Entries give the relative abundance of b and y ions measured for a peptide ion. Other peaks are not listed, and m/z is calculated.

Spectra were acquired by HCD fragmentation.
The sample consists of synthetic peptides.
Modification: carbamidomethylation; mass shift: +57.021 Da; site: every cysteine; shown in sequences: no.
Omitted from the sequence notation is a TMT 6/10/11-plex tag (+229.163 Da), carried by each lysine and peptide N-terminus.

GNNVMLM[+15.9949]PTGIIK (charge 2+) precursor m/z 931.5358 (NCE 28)
287.1917	60	b1
376.2757	899	y1
401.2346	80	b2
489.3598	320	y2
515.2775	210	b3
614.3459	430	b4
659.4653	160	y4
745.3864	350	b5
857.5658	999	y6
1004.6012	150	y7
1005.5059	539	b7
1117.6852	130	y8
1248.7257	160	y9
1373.7119	90	b11
1486.7959	210	b12

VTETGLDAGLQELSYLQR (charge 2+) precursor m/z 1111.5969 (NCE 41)
175.1190	470	y1
303.1775	130	y2
329.2386	609	b1
416.2616	60	y3
430.2863	370	b2
559.3289	539	b3
579.3250	120	y4
660.3766	260	b4
666.3569	180	y5
717.3980	370	b5
779.4410	320	y6
830.4821	170	b6
908.4836	70	y7
945.5090	639	b7
1016.5461	230	b8
1036.5422	80	y8
1073.5676	410	b9
1149.6262	50	y9
1186.6517	190	b10
1206.6477	70	y10
1277.6848	999	y11
1392.7118	150	y12
1562.8173	190	y14
1663.8650	160	y15
1792.9076	60	y16
1893.9552	70	y17

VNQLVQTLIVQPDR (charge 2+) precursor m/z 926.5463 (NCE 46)
175.1190	999	y1
290.1459	40	y2
329.2386	509	b1
387.1987	310	y3
443.2816	549	b2
515.2573	80	y4
571.3401	929	b3
614.3256	100	y5
684.4242	629	b4
727.4097	70	y6
762.4307	10	y13 2+
783.4926	380	b5
840.4938	60	y7
911.5512	170	b6
941.5414	50	y8
1012.5989	100	b7
1069.6000	50	y9
1125.6830	30	b8
1168.6685	50	y10
1281.7526	30	y11
1409.8110	10	y12
1523.8540	20	y13

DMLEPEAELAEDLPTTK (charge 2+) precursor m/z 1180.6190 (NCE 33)
345.1971	240	b1
376.2757	210	y1
476.2376	260	b2
477.3234	140	y2
578.3711	30	y3
589.3217	340	b3
675.4238	809	y4
718.3643	999	b4
788.5079	420	y5
815.4171	40	b5
903.5349	100	y6
944.4597	100	b6
1015.4968	60	b7
1032.5775	80	y7
1103.6146	90	y8
1144.5393	100	b8
1216.6986	50	y9
1257.6234	50	b9
1328.6605	30	b10
1345.7412	20	y10
1416.7783	30	y11
1457.7031	20	b11
1572.7301	80	b12
1642.8737	80	y13
1685.8141	20	b13

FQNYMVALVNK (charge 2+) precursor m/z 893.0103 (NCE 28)
376.2757	680	y1
377.2386	574	b1
490.3187	999	y2
505.2972	383	b2
589.3871	723	y3
619.3401	404	b3
702.4711	531	y4
773.5082	914	y5
782.4034	659	b4
872.5767	425	y6
913.4440	531	b5
1003.6171	446	y7
1012.5123	786	b6
1083.5494	553	b7
1166.6805	213	y8
1196.6335	510	b8
1280.7234	255	y9
1295.7019	425	b9
1408.7820	361	y10
1409.7449	361	b10

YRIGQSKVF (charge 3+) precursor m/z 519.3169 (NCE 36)
166.0863	761	y1
265.1547	222	y2
275.1710	349	b2 2+
360.2237	174	b4 2+
393.2336	285	b1
424.2530	206	b5 2+
467.7690	159	b6 2+
504.3080	317	y7 2+
582.3585	285	y8 2+
622.4125	523	y3
646.3979	412	b7 2+
709.4446	999	y4
719.4402	396	b4
837.5032	222	y5
894.5247	507	y6
934.5308	460	b6
1007.6087	380	y7

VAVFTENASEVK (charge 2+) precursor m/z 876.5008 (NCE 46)
329.2386	859	b1
376.2757	290	y1
400.2757	999	b2
475.3441	140	y2
499.3441	400	b3
604.3867	30	y3
646.4125	130	b4
691.4188	50	y4
747.4603	50	b5
762.4559	30	y5
876.4988	50	y6
990.5458	30	b7